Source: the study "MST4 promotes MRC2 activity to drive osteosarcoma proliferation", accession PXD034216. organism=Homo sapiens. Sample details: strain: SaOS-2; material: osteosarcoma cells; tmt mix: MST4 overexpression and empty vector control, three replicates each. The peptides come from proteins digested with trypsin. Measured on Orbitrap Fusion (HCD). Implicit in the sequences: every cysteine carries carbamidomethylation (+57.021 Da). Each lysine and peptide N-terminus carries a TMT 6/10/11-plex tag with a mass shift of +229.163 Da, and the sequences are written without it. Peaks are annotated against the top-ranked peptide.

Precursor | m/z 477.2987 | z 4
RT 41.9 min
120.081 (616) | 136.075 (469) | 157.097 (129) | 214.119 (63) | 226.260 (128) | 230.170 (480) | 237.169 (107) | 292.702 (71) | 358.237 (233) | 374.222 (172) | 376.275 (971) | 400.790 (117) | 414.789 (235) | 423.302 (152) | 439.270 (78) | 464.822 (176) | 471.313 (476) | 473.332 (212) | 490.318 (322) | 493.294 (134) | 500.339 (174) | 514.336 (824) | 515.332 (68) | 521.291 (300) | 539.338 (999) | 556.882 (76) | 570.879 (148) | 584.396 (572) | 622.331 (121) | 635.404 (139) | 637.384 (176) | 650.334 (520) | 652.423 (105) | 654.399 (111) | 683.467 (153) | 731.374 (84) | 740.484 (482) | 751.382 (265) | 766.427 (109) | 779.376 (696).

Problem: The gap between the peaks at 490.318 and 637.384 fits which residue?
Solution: The two peaks differ by 147.066; this matches phenylalanine (F), residue mass 147.068.

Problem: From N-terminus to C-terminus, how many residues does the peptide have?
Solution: Number of residues: 10.

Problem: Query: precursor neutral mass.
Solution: It is 1905.166 Da, since (m/z − 1.00728) × 4 gives that value.

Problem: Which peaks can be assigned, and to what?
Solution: y_1 at 376.275; y_2 at 490.318; y_3 at 637.384; y_4 at 766.427; b_3^2 at 414.789; b_5^2 at 514.336; b_6^2 at 570.879; b_7^2 at 635.404; immonium F at 120.081; cleaved tag at 230.170

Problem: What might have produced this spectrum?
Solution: KQLQAIEFNK
Confidence: 0.99

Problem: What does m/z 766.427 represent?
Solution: m/z 766.427: y_4, the last 4 residues (EFNK), charge 1+.

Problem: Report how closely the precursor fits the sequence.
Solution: The error is 0.0 ppm relative to the theoretical m/z of 477.2987.

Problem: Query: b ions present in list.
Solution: b3, b5, b6 and b7.